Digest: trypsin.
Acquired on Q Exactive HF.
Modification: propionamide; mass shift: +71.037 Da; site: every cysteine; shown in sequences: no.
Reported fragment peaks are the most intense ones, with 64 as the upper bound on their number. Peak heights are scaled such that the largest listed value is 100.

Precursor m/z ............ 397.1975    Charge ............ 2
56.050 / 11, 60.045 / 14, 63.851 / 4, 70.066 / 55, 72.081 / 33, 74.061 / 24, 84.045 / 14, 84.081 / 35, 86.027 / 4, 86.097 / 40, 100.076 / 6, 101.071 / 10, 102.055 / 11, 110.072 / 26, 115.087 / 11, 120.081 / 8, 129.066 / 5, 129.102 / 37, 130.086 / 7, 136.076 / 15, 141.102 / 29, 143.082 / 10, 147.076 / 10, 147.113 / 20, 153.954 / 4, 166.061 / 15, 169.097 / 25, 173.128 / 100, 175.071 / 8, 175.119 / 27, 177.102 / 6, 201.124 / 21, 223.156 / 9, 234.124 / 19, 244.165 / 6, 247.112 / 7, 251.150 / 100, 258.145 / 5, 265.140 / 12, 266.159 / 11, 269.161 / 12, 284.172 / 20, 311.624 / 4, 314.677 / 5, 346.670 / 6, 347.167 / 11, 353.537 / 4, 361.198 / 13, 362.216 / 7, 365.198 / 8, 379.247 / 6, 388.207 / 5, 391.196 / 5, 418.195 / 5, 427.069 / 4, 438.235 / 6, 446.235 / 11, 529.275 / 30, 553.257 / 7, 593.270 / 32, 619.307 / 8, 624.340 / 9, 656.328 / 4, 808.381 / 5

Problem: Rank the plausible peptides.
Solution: TVM(+15.99)VGDR
Probability: 99%

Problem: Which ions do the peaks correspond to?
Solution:
- 175.12: y1+
- 347.17: y3+
- 446.24: y4+
- 593.27: y5+
- 346.67: y6++
- 201.12: b2+
- 529.28: y5-CH4SO+
- 74.06: a1+
- 173.13: a2+
- 365.20: p-CH4SO++
- 72.08: immonium V

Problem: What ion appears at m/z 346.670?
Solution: That's y6++ at m/z 346.670, in other words the last 6 residues (VMVGDR), charge 2+.